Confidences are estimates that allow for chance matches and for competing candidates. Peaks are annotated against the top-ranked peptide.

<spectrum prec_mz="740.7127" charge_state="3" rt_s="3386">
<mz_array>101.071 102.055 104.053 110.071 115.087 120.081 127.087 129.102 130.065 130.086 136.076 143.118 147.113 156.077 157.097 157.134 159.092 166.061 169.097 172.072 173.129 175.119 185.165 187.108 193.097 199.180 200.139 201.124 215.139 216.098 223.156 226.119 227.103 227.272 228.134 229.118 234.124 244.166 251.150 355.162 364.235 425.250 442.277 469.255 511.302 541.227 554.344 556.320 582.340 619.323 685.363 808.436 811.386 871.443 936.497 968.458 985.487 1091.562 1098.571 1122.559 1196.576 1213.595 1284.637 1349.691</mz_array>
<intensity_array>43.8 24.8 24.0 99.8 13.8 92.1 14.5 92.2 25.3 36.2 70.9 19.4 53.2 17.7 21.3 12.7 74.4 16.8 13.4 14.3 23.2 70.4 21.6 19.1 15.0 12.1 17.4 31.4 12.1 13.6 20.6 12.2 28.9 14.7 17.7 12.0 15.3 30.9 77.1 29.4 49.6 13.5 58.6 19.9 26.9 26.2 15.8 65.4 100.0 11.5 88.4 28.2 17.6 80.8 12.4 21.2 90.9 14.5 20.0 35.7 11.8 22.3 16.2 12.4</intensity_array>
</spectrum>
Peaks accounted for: b5 582.34, immonium H 110.07, immonium F 120.08, y8 985.49, y6 685.36, y7 871.44, b2 251.15, immonium W 159.09, y1 175.12, y5 556.32, y4 442.28, b3 364.24, immonium Q 101.07, b10 1122.56, internal-DL-CO 201.12, internal-PEQ 355.16, internal-PE 227.10, b7 808.44, b4 511.30, internal-PEQAD 541.23, immonium E 102.06, y10 1213.60, y8-NH3 968.46, a2 223.16, y9 1098.57, internal-HLFA 469.26, internal-LN 228.13, y14-NH3²⁺ 811.39, internal-LN-CO 200.14, y11 1284.64, a5 554.34, y4-NH3 425.25, internal-AP 169.10, b12 1349.69, b8 936.50, internal-DL 229.12, y10-NH3 1196.58
Peptide call: LHLFAPEQADLNWENPAVR
Chance of being right: 99%
Formula: C101H150N28O29
Theoretical neutral mass: 2219.1124 Da
Mass error: +1.8 ppm

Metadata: Proteolysis was carried out with trypsin. Frag. method: HCD.